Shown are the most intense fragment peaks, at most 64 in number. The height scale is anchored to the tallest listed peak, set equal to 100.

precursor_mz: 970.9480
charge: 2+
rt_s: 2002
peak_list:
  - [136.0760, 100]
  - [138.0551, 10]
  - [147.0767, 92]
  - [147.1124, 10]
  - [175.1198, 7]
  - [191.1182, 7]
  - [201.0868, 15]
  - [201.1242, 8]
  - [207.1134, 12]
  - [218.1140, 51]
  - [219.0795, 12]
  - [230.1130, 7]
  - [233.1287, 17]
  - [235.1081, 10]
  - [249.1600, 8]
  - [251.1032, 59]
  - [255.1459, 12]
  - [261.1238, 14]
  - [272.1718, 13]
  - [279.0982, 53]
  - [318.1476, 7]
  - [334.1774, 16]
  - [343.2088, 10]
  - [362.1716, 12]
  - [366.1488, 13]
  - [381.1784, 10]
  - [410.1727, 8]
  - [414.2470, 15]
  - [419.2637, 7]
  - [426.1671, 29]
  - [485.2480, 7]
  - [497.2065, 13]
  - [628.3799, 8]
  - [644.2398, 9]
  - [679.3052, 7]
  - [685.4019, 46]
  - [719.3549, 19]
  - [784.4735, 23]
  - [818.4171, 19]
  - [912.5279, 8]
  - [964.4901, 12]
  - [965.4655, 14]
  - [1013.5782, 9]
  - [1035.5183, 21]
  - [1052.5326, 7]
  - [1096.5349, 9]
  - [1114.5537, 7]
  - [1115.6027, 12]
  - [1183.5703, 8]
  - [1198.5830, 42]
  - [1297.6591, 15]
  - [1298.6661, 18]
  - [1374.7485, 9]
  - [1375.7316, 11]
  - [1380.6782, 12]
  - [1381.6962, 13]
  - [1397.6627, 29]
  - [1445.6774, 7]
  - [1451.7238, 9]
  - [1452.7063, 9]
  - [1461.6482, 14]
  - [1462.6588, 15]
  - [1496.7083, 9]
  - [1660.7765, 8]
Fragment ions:
136.0760: Imm-Y
147.0767: y1
201.0868: y2-NH3
207.1134: YA-CO internal
218.1140: y2
219.0795: AM(+15.99) internal
235.1081: YA internal
251.1032: a2
279.0982: b2
318.1476: AM(+15.99)V internal
334.1774: VYA internal
366.1488: FAM(+15.99) internal
381.1784: y3
410.1727: M(+15.99)VY internal
426.1671: b3
485.2480: NRVD internal
497.2065: b4
644.2398: b5
679.3052: b6-CH4SO
964.4901: y8
1035.5183: y9
1198.5830: y10
1297.6591: y11
1298.6661: y11 iso1
1451.7238: y13-CH4SO
1461.6482: b12
1462.6588: b12 iso1
First choice: DYFAM(+15.99)VYANRVDVYAQ
Confidence: 0.99
Modified residues: oxidation on M5; Calculated mass: 1939.8774 Da; Intensity explained: 60%; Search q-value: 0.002; Precursor neutral mass: 1939.881 Da; Cleavage: one end was not made by the enzyme

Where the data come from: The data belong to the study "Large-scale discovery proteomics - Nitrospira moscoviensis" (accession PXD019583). The sample is from Nitrospira moscoviensis. Sample details: strain: M-1; genome: NZ_CP011801.1; material: cells; medium: NOB mineral salts medium with nitrite; setting: membrane bioreactor, steady state; extract: membrane protein fraction (DDM solubilised). For digestion, trypsin was used. Mass spectrometer: Q Exactive.